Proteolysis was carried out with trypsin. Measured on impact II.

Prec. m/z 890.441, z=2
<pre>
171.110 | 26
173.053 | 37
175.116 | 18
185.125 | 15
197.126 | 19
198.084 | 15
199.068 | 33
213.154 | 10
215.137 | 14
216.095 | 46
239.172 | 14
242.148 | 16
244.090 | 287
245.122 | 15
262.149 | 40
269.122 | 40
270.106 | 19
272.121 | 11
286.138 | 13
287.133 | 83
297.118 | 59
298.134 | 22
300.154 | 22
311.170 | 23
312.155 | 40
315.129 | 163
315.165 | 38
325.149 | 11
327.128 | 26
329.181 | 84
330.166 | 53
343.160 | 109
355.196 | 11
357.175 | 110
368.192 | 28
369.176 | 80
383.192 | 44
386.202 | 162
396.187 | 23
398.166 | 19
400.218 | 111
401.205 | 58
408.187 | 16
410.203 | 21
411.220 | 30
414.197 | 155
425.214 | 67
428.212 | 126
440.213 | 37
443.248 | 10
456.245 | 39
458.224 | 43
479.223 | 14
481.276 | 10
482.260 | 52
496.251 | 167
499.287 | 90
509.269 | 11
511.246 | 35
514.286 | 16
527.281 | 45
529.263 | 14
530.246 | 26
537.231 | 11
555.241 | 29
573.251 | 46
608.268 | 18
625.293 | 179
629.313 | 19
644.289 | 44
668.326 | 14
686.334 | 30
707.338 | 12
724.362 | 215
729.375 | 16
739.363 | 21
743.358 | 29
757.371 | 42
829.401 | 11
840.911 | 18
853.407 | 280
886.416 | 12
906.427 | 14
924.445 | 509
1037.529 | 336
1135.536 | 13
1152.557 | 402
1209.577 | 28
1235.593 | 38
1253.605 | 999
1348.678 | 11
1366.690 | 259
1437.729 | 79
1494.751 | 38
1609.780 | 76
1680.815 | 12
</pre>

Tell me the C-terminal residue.
Arginine, written R.

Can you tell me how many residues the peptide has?
The peptide has 17 residues.

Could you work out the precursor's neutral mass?
1778.867 Da; that is (m/z − 1.00728) times 2.

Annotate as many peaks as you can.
[(175.116, "y1 +R"), (262.149, "y2 +S"), (425.214, "y3 +Y"), (496.251, "y4 +A"), (625.293, "y5 +E"), (724.362, "y6 +V"), (853.407, "y7 +E"), (924.445, "y8 +A"), (1037.529, "y9 +L"), (1152.557, "y10 +D"), (1253.605, "y11 +T"), (1366.690, "y12 +I"), (1437.729, "y13 +A"), (1494.751, "y14 +G"), (1609.780, "y15 +N[Deamidated]"), (1680.815, "y16 +A"), (840.911, "y16²⁺"), (171.110, "b2 +VA"), (286.138, "b3 +N[Deamidated]"), (343.160, "b4 +G"), (414.197, "b5 +A"), (527.281, "b6 +I"), (743.358, "b8 +TD"), (245.122, "y2-NH3"), (408.187, "y3-NH3"), (479.223, "y4-NH3"), (608.268, "y5-NH3"), (707.338, "y6-NH3"), (906.427, "y8-H2O"), (1135.536, "y10-NH3"), (1235.593, "y11-H2O"), (1348.678, "y12-H2O"), (739.363, "y14-NH3²⁺"), (325.149, "b4-H2O"), (396.187, "b5-H2O"), (509.269, "b6-H2O"), (315.165, "a4"), (386.202, "a5"), (499.287, "a6"), (300.154, "internal-DLA"), (312.155, "internal-ITD-H2O"), (315.129, "internal-AN[Deamidated]GA"), (330.166, "internal-ITD"), (357.175, "internal-N[Deamidated]GAI"), (401.205, "internal-AITD"), (443.248, "internal-ITDL")]

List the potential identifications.
1. VAN[Deamidated]GAITDLAEVEAYSR	0.99